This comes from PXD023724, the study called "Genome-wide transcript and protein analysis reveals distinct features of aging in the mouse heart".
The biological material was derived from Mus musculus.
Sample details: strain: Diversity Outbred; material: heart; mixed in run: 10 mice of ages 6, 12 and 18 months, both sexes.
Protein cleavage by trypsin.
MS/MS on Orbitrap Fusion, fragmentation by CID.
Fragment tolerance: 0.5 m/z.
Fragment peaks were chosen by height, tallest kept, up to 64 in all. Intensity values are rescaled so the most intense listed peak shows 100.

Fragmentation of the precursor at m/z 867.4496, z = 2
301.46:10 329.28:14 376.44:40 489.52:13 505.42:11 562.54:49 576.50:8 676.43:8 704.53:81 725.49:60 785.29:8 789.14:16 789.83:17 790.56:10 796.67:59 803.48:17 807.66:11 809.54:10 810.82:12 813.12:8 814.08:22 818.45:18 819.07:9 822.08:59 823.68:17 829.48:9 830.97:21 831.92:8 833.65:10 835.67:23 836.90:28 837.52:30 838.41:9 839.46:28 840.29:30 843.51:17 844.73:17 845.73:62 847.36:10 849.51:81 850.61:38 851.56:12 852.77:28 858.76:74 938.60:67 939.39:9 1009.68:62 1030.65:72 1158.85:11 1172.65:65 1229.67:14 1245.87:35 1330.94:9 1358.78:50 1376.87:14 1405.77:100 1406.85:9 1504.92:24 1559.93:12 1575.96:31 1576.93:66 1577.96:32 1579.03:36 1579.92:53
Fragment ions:
505.42 → y2
562.54 → y3
725.49 → y4
796.67 → y5
1030.65 → y7
1158.85 → y8
1245.87 → y9
1405.77 → y10
329.28 → b1
489.52 → b2
576.50 → b3
704.53 → b4
938.60 → b6
1009.68 → b7
1172.65 → b8
1229.67 → b9
849.51 → b5-H2O
301.46 → a1
676.43 → a4
858.76 → parent-H2O 2+
850.61 → b5-H2O M+1
1406.85 → y10 M+1
Possible identities: {"(tmt)-VC(cam)SQYAAYGK(tmt)E": 0.99}
PTMs: a TMT 6/10/11-plex tag on the N-terminus, carbamidomethylation on C2 and a TMT 6/10/11-plex tag on K10
Elemental formula: C71[13C]8H122N16[15N]2O23S
Mass error: -0.8 ppm
Share of listed intensity explained: 50%
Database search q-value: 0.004
Termini: one end was not made by the enzyme
Stretches of unproven order: Y5-A6, K10-E11